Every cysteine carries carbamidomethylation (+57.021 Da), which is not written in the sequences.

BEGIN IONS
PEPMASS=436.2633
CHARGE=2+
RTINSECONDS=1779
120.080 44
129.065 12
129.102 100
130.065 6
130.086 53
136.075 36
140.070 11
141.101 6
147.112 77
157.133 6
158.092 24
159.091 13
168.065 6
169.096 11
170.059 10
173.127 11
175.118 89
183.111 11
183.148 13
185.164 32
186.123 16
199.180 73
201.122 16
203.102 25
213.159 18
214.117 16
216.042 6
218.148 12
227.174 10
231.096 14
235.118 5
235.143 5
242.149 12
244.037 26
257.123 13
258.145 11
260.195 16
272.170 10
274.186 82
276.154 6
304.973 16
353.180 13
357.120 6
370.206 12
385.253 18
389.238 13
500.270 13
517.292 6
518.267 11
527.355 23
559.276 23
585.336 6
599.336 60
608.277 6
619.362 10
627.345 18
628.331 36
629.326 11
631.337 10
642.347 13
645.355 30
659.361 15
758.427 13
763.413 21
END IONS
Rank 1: LIQQLEK 95%
Intensity explained: 34%
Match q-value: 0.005
Assignments: 147.112 y1 | 276.154 y2 | 389.238 y3 | 517.292 y4 | 645.355 y5 | 227.174 b2 | 129.102 y1-H2O | 130.086 y1-NH3 | 258.145 y2-H2O | 500.270 y4-NH3 | 627.345 y5-H2O | 628.331 y5-NH3 | 199.180 a2 | 370.206 IQQ internal

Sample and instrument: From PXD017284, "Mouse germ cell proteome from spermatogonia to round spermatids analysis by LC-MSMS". Species: Mus musculus. Recorded for this sample: material: male germ cells; fraction: fraction 2. Digestion of the proteins employed trypsin. Acquisition details: instrument Q Exactive HF, fragmentation HCD.